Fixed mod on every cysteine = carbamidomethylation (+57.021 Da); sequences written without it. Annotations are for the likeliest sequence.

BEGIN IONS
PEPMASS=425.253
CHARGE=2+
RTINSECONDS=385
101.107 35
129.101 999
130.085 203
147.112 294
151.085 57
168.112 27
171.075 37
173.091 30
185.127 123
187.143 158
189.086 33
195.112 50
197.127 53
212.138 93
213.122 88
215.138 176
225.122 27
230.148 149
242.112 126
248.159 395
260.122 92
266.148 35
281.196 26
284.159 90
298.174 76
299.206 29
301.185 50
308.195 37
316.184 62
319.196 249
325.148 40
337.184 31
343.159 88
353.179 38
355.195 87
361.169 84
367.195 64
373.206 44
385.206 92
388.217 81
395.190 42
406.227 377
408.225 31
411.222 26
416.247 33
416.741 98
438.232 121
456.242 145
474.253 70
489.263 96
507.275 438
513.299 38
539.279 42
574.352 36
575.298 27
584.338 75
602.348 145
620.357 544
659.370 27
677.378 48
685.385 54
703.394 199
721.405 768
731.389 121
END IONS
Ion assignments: y1 147.112; y2 248.159; y3 319.196; y4 406.227; y5 507.275; y6 620.357; y7 721.405; b2 230.148; b6 602.348; b7 703.394; y1-H2O 129.101; y1-NH3 130.085; y3-H2O 301.185; y4-H2O 388.217; y5-H2O 489.263; b2-H2O 212.138; b2-NH3 213.122; b5-H2O 513.299; b6-H2O 584.338; b7-H2O 685.385; a1 101.107; a6 574.352; p-H2O(2+) 416.247; p-NH3(2+) 416.741; int(TS-H2O) 171.075; int(AT) 173.091; int(TL-CO) 187.143; int(TS) 189.086; int(TL-H2O) 197.127; int(TL) 215.138; int(TSA-H2O) 242.112; int(TSA) 260.122; int(TLT-H2O) 298.174; int(TLT) 316.184; int(TSAT) 361.169; int(LTSA) 373.206
Possible identities:
* KTLTSATK | 0.99
Elemental formula: C36H68N10O13
Theoretical neutral mass: 848.4967 Da
Matched intensity: 80%
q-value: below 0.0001
Measured neutral mass: 848.491 Da

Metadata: The proteins were cleaved with trypsin. The measurements used Orbitrap Fusion Lumos as the mass spectrometer and HCD for fragmentation.